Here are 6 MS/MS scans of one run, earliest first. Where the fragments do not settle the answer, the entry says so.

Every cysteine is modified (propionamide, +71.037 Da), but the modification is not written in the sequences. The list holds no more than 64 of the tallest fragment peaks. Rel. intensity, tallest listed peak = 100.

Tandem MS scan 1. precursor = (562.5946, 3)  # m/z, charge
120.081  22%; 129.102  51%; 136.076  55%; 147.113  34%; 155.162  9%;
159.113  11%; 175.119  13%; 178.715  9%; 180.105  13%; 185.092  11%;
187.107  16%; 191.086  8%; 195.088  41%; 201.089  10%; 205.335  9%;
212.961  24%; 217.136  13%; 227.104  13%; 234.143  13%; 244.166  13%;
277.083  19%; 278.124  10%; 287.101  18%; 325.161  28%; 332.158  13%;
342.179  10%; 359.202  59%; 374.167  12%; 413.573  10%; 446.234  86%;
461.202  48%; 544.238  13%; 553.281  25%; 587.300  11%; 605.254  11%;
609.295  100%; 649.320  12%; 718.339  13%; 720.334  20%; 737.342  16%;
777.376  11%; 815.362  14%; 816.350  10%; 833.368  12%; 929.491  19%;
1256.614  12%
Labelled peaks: y5 609.295, y4 446.234, y3 359.202, imm Y 136.076, y6-NH3 720.334, b7-H2O 815.362, y1 175.119, y3++ 180.105, b6 718.339, b7 833.368, b5 605.254, SP internal 185.092, b7-NH3 816.350, y3-NH3 342.179, a2 191.086
Leading candidate: MSKEELDNQYSPSR as its M+2 isotope 99%

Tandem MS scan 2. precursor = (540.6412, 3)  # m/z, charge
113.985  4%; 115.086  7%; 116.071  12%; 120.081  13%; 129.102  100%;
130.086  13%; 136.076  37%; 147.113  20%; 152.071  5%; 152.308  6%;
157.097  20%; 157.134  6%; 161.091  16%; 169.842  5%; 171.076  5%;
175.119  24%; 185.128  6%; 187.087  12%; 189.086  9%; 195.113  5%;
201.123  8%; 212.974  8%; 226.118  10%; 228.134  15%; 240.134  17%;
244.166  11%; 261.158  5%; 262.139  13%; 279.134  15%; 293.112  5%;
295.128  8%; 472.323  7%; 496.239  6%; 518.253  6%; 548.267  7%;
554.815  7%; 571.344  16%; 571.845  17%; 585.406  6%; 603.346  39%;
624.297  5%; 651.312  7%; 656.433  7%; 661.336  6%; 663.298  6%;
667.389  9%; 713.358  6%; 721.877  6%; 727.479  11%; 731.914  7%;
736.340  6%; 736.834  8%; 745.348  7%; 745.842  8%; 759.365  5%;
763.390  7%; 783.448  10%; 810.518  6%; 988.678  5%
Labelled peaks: a2 129.102, y11++ 603.346, y1 175.119, b2 157.097, y11-CH4SO++ M+1 571.845, y11-CH4SO++ 571.344, y7 727.479, y12++ 667.389, y4 472.323, y6 656.433, y13++ 731.914, y10++ 554.815, y8-CH4SO 810.518, y5 585.406
Leading candidate: GVEKPPHM[+15.9949]AALILAR as its M+1 isotope 95%

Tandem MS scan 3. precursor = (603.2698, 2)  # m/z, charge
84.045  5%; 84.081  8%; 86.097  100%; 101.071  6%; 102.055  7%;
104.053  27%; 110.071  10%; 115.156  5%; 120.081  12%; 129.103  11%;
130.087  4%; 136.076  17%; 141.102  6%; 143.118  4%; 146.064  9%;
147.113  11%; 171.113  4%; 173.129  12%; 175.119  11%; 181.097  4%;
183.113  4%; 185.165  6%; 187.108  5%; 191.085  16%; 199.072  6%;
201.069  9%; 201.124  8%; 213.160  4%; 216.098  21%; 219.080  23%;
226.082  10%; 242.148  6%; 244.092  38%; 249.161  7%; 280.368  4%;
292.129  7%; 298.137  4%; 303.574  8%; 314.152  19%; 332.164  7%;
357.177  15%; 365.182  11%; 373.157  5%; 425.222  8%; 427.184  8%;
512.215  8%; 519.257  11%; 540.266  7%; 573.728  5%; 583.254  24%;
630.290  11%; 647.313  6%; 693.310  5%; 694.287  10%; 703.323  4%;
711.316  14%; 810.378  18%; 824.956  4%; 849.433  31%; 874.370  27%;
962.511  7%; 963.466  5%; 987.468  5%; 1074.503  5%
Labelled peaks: imm L/I 86.097, imm M 104.053, y6 874.370, y4 583.254, b2 219.080, b3-H2O 314.152, y6-CH4SO 810.378, imm Y 136.076, a2 191.085, y5 711.316, SI-CO internal 173.129, y1-H2O 129.103, y1 147.113, y4-CH4SO 519.257, y2 365.182, y5-NH3 694.287, b2-H2O 201.069, y3 512.215, imm K-NH3 84.081, SI internal 201.124, b3 332.164, y4++ 292.129, y5-CH4SO 647.313, imm Q 101.071, y8 1074.503, imm Q-NH3 84.045, y7 987.468, SI-H2O internal 183.113, y1-NH3 130.087
Leading candidate: MSIYQAM[+15.9949]W[+31.9898]K 90%

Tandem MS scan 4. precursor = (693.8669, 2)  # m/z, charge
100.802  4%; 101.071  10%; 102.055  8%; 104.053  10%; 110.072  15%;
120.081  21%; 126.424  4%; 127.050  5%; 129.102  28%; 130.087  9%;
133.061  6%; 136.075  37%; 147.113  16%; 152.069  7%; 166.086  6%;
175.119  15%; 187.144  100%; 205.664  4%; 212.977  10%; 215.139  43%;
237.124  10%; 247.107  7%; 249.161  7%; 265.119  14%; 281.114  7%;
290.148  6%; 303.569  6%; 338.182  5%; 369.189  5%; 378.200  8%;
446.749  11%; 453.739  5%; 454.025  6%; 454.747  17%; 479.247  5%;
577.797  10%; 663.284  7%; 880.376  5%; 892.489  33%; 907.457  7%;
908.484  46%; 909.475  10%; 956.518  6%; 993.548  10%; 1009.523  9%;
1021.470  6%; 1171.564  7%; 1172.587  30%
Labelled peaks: a2 187.144, y8 908.484, b2 215.139, imm Y 136.075, y10 1172.587, y8++ 454.747, y1 175.119, YT internal 265.119, y10-H2O++ 577.797, YT-CO internal 237.124, y9 1009.523, b3 378.200, YT-H2O internal 247.107, y2 338.182, b4 479.247
Leading candidate: TIYTP[+15.9949]GSTVLYR 35%

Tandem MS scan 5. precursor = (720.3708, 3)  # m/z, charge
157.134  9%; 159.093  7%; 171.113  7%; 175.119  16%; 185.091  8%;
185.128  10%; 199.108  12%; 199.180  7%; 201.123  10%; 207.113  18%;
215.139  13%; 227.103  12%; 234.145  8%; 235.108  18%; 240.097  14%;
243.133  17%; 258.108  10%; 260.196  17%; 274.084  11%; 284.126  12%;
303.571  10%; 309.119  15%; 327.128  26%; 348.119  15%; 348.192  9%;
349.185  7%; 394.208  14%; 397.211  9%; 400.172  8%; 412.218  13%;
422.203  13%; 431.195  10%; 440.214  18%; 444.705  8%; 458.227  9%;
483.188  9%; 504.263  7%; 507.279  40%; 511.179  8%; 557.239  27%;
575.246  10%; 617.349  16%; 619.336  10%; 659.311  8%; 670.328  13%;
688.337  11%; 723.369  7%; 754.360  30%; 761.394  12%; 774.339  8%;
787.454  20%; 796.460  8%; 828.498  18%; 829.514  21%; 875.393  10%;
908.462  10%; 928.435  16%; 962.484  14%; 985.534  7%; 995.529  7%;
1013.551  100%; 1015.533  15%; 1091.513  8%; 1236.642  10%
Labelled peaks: y9 1013.551, y9++ 507.279, b3-H2O 327.128, y7 787.454, b4-H2O 440.214, y2 260.196, y5 617.349, b2-H2O 240.097, PEG internal 284.126, b2 258.108, PSVM[+15.9949]GS internal 575.246, PSVM[+15.9949] internal 431.195, IPEG internal 397.211, b4 458.227, b7-H2O 723.369, y4 504.263
Leading candidate: EQSLPSVM[+15.9949]GSIPEGILEDIK as its M+1 isotope 90%

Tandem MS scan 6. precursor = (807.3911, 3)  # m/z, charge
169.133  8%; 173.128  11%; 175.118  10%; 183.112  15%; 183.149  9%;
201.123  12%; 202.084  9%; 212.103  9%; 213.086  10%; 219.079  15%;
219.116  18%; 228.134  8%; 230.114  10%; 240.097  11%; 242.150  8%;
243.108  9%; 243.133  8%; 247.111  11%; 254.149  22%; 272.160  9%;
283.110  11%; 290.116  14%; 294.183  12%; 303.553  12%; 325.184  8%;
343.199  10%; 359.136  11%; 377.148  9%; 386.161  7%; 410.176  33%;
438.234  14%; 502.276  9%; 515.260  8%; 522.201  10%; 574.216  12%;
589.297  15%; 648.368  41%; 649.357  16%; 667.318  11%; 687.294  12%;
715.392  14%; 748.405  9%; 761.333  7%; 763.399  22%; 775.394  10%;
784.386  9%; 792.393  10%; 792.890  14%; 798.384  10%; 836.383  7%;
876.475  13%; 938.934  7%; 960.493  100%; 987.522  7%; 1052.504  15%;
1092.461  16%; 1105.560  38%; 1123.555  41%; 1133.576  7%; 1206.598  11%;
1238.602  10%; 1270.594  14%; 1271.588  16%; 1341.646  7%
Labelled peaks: y9 1092.461, y18++ 1052.504, y14++ M+1 792.890, y14++ 792.393, y1 175.118, b2 202.084, y4 515.260, y6 761.333
Leading candidate: SNLELDYPPALLTTEMDNPER as its M+2 isotope 55%

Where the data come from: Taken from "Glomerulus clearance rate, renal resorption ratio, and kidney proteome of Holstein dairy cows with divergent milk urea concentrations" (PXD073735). Organism of origin: Bos taurus. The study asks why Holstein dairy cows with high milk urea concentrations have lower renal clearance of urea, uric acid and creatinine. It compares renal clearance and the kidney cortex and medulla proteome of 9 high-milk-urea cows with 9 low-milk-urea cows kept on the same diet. Experimental condition: strain: German Holstein; material: kidney cortex and medulla; medium: total mixed ration, 15% crude protein. Protease: trypsin. MS instrument: Q Exactive HF.